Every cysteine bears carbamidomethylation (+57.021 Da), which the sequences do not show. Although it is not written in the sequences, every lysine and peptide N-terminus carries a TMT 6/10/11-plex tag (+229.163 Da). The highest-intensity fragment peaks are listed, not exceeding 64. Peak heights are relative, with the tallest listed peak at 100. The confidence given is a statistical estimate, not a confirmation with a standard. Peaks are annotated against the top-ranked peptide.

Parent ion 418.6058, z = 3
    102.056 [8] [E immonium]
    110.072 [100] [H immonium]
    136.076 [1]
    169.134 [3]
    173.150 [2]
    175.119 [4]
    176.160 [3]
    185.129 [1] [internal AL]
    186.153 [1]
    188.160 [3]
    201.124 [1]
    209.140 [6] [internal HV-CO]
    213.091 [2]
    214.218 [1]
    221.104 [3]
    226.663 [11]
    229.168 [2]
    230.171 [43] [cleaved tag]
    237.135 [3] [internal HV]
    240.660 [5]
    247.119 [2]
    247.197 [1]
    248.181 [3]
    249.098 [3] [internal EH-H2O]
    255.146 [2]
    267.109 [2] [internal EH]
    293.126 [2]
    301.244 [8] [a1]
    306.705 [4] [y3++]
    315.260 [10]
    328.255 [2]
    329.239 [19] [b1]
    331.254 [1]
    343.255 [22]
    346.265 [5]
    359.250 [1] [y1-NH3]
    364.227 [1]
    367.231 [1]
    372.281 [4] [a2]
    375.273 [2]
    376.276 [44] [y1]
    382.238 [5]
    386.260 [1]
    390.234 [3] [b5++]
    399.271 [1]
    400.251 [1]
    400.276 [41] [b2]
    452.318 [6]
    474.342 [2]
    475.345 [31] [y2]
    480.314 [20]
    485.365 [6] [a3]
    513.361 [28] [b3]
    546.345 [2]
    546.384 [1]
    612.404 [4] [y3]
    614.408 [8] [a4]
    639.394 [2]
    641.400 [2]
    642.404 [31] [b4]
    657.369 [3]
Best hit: VALEHVK (confidence 99%)
Modifications: only the fixed ones; Mass error: +3.7 ppm; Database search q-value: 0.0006; Organism: Mus musculus; Precursor neutral mass: 1252.796 Da; Stretches of unproven order: none

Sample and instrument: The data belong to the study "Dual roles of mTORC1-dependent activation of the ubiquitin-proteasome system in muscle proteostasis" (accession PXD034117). This one is from Mus musculus. The sample: material: skeletal muscle. The proteins had been digested by trypsin. MS/MS acquired on Q Exactive HF.